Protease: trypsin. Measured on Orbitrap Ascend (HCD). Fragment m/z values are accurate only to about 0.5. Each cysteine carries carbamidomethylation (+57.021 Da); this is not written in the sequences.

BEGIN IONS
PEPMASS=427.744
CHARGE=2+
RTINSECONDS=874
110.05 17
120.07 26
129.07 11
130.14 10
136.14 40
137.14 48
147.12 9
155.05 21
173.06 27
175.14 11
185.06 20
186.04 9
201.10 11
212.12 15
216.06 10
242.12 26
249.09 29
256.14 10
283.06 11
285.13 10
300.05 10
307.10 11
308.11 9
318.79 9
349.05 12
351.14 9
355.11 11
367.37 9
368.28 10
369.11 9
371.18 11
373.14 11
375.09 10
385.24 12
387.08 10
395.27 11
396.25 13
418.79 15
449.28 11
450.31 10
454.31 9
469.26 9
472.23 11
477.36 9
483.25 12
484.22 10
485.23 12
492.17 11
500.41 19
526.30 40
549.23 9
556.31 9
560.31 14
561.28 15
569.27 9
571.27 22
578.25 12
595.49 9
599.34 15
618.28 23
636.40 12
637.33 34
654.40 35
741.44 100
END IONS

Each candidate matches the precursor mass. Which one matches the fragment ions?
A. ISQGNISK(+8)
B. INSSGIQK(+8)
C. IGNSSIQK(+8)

The answer is A. For the b and y ions, the match counts are 10 for A, 5 for B and 8 for C.

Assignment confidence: confident
Matched peaks:
mz,ion
155.05,y1
242.12,y2
355.11,y3
469.26,y4
526.30,y5
654.40,y6
741.44,y7
201.10,b2
137.14,y1-H2O
636.40,y6-H2O
637.33,y6-NH3
483.25,b5-NH3
173.06,a2
418.79,precursor-H2O(2+)